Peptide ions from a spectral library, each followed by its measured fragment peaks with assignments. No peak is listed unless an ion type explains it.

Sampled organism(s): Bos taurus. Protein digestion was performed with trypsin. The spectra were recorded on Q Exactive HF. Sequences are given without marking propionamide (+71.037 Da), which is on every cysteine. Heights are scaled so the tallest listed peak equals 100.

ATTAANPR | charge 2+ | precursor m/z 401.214
730.3902: 5 = y7
629.3350: 73 = y6
528.2888: 81 = y5
457.2512: 100 = y4
386.2145: 24 = y3
369.1894: 5 = y3-NH3
327.1654: 7 = b4-H2O
315.1688: 14 = y6++
306.1659: 37 = y6-H2O++
272.1710: 24 = y2
264.6477: 18 = y5++
256.1289: 26 = b3-H2O
255.1445: 14 = y2-NH3
203.1028: 7 = int. TT
185.0920: 8 = int. TT-H2O
175.1207: 16 = y1
173.0920: 87 = b2
155.0814: 29 = b2-H2O
145.0971: 90 = a2
143.0819: 9 = int. AA
115.0869: 6 = int. AA-CO
74.0605: 35 = immonium T
70.0656: 17 = immonium P
P(correct): 99%